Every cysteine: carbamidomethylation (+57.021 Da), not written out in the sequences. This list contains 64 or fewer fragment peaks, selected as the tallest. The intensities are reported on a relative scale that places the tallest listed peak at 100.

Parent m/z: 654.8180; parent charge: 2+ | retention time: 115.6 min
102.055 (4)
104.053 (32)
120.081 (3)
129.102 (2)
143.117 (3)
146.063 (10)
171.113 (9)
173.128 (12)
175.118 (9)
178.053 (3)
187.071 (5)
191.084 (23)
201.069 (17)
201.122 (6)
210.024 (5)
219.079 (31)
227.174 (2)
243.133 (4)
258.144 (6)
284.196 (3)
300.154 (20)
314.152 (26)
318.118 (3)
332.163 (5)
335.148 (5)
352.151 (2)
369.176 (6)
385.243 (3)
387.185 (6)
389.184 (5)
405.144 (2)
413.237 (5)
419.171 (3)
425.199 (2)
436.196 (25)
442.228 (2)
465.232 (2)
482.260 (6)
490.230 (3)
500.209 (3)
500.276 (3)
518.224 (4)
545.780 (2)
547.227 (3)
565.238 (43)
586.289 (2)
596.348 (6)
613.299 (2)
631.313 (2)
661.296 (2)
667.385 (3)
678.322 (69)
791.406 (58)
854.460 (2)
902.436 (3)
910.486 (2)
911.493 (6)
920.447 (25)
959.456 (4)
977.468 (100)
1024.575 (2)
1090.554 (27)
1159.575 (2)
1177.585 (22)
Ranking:
- MSLGELLETCR, probability 0.99
Modifications: only the fixed ones | Formula: C53H93N15O19S2 | Theoretical neutral mass: 1307.6214 Da | Precursor error: +0.1 ppm | Intensity explained: 89% | From protein: Pyochelin synthetase PchF (pchF, Q9HWG4) | Protein positions: 1-11 | Taxon: Pseudomonas aeruginosa | Measured neutral mass: 1307.621 Da
Annotated peaks: 175.118 y1 | 335.148 y2 | 436.196 y3 | 565.238 y4 | 678.322 y5 | 791.406 y6 | 920.447 y7 | 977.468 y8 | 1090.554 y9 | 545.780 y9++ | 1177.585 y10 | 219.079 b2 | 332.163 b3 | 389.184 b4 | 518.224 b5 | 631.313 b6 | 318.118 y2-NH3 | 419.171 y3-NH3 | 547.227 y4-H2O | 661.296 y5-NH3 | 902.436 y7-H2O | 959.456 y8-H2O | 1159.575 y10-H2O | 201.069 b2-H2O | 314.152 b3-H2O | 613.299 b6-H2O | 191.084 a2 | 490.230 a5 | 143.117 internal LG-CO | 171.113 internal LG | 173.128 internal SL-CO | 187.071 internal GE | 201.122 internal SL | 227.174 internal LL | 243.133 internal EL | 258.144 internal SLG | 300.154 internal LGE | 387.185 internal SLGE | 413.237 internal LGEL | 102.055 imm. E | 104.053 imm. M

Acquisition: Sample organism: Pseudomonas aeruginosa PAO1. Experimental condition: strain: PAO1; material: cell lysate; medium: iron-starvation medium. Proteins were digested with trypsin. MS/MS acquired on Q Exactive.